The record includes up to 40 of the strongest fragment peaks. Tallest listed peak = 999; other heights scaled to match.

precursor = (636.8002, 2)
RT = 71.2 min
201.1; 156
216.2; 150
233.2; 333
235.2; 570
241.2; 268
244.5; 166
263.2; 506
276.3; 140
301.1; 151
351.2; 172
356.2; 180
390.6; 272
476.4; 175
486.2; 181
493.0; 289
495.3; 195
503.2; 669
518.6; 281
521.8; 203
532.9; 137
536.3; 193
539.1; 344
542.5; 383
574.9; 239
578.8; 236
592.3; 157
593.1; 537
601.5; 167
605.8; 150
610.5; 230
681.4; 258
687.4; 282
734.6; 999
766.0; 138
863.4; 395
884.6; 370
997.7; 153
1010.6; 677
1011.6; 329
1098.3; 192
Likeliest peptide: N(deam)M(ox)FETPFLTR
Conf.: very high, 99%
Modifications: deamidation on N1 and oxidation on M2
Chemical formula: C57H85N13O18S
Error: +0.2 ppm
Bonds covered: 7 of 9
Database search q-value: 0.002
Measured neutral mass: 1271.586 Da
Residues the ladder does not order: N1-M2, T5-P6
Annotated peaks: 276.3 -> y2+; 536.3 -> y4+; 734.6 -> y6+; 863.4 -> y7+; 1010.6 -> y8+; 263.2 -> b2+; 539.1 -> b4+; 884.6 -> b7+; 1098.3 -> b9+; 235.2 -> a2+; 1011.6 -> y8+ isotope

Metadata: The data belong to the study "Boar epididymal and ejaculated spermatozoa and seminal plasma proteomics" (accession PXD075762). In terms of species, the sample is from Sus scrofa domesticus. The sample: strain: Pietrain; material: epididymal spermatozoa; health: mature fertile; fraction: gel band 19; extract: SDS extraction, SDS-PAGE in-gel tryptic digest. Protease: trypsin. The instrument in this experiment was LTQ Orbitrap Velos; ions were fragmented by CID. MS2 resolution: low (0.5 m/z tolerance).